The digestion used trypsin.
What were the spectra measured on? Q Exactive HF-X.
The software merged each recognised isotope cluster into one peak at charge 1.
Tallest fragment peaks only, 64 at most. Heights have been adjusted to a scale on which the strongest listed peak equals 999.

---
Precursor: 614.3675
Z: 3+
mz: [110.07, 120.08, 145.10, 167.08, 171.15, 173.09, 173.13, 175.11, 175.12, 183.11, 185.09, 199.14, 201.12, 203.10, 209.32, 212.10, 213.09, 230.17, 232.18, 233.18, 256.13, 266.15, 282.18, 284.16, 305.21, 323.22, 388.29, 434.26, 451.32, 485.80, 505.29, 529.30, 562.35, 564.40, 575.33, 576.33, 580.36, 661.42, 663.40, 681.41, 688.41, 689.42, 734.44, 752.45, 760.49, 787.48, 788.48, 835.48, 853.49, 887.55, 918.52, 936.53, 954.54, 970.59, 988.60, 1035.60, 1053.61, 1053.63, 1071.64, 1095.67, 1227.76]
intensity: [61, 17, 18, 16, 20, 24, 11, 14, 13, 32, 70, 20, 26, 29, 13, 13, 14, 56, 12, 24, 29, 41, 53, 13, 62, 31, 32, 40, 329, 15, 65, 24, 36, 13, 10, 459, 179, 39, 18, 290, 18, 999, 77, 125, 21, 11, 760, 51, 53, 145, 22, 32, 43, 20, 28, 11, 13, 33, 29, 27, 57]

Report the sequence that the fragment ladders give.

The precursor's neutral mass is 1840.081 Da, given m/z 614.3675 and charge 3+.

y series, C-terminal end first, starting from the mass of water plus a proton (19.018):
y1 451.32: +432.30 = K(+304.21)
y2 580.36: +129.04 = E
y3 681.41: +101.05 = T
y4 752.45: +71.04 = A
y5 853.49: +101.04 = T
y6 954.54: +101.05 = T
y7 1053.61: +99.07 = V
Remaining mass between the last y ion and MH+: 787.48 = a gap, not read here

b series (read from the N-terminus; start 1.007, a proton):
b1 434.26: +433.25 = E with the terminal +304.21
b2 505.29: +71.03 = A
b3 576.33: +71.04 = A
b4 689.42: +113.09 = L/I
b5 788.48: +99.06 = V
b6 887.55: +99.07 = V
b7 988.60: +101.05 = T

Sequence matched: (tmtpro)-EAAIVVTTATEK(tmtpro) (theoretical mass 1840.080 Da). The ladders do not distinguish L from I.

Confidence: very strong, 99%
Peak identities:
145.10	TA-28 internal
171.15	VV-28 internal
173.09	TA internal
173.13	VT-28 internal
175.11	TT-28 internal
183.11	VT-18 internal
185.09	TT-18 internal
199.14	VV internal
201.12	VT internal
203.10	TT internal
305.21	cleaved tag
434.26	b1
451.32	y1
505.29	b2
562.35	y2-18
576.33	b3
580.36	y2
661.42	a4
663.40	y3-18
681.41	y3
689.42	b4
734.44	y4-18
752.45	y4
760.49	a5
788.48	b5
835.48	y5-18
853.49	y5
887.55	b6
936.53	y6-18
954.54	y6
970.59	b7-18
988.60	b7
1035.60	y7-18
1053.61	y7
1071.64	b8-18